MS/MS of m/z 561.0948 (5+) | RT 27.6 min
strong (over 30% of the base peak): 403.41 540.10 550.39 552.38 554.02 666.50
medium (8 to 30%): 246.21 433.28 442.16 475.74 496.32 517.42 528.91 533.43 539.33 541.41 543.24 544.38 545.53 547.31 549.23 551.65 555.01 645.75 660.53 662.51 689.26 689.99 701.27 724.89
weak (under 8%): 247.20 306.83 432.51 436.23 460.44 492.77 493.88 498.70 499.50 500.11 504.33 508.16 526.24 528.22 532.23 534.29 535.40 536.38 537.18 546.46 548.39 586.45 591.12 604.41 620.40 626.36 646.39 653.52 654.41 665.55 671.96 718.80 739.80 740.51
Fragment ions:
ion	m/z
y4++	403.41
b1+ or b10+++	442.16
b11+++	475.74
y6++	496.32
b8++	550.39
b10++	662.51
b17+++	666.50
y10++	689.26
b4+ or y17+++	701.27
y18+++	724.89
Sequence: (+304.21)-HSTASHSSSHTSGIEADTK(+304.21)PR, 0.70; or other, 0.30
Measured neutral mass: 2800.438 Da

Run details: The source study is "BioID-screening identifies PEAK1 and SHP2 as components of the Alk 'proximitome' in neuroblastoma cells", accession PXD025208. Derived from Homo sapiens. Conditions of this sample: strain: neuroblastoma cell line expressing inducible ALK-BirA*; material: cells; extract: streptavidin pull-down of biotinylated proteins. The peptides come from proteins digested with trypsin. Acquisition: CID on Orbitrap Fusion Lumos. The fragment scans are low resolution (about ±0.5 m/z).